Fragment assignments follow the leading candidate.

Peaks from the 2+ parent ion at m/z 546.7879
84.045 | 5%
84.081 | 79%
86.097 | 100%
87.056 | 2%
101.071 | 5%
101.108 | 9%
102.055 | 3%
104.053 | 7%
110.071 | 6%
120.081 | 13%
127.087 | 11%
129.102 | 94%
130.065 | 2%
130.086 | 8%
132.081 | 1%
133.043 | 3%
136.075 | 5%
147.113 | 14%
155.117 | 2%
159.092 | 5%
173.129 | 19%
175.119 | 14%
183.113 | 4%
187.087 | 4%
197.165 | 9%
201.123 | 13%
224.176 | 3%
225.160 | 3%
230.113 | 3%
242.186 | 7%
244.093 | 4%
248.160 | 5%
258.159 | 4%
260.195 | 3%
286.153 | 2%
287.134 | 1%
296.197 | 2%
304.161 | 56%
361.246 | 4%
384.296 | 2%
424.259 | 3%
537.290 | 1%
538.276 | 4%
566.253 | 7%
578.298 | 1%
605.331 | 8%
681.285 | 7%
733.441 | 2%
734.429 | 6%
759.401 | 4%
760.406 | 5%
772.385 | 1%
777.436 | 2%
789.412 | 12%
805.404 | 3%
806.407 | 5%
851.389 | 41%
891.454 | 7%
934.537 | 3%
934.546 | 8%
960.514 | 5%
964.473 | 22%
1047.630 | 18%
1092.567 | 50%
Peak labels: y1 175.12, y2 304.16, y4 566.25, y5 681.29, y7 851.39, y8 964.47, b2 242.19, b7 789.41, y2-H2O 286.15, y2-NH3 287.13, b2-H2O 224.18, b2-NH3 225.16, b7-NH3 772.39, a1 101.11, precursor-NH3++ 538.28, precursor 1092.57, immonium E-H2O 84.05, immonium K-NH3 84.08, immonium L/I 86.10, immonium E 102.06, immonium F 120.08
Best candidate: KLGLDFDER
Confidence: 0.99
Formula: C48H77N13O16; Precursor error: +0.1 ppm; Cleavages seen: 6 of 8; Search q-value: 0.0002; Protein match: Prohibitin (NEMVEDRAFT_v1g242223, A7S1L7); Residues: 122-130; Taxon: Nematostella vectensis; Order not fixed by the main ion series: G3-L4, F6-D7

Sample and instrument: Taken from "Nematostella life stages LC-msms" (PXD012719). Sample from Nematostella vectensis. Digestion of the proteins employed trypsin. Source instrument: Q Exactive. Fragments with a clear isotope pattern were recalculated as singly charged ions.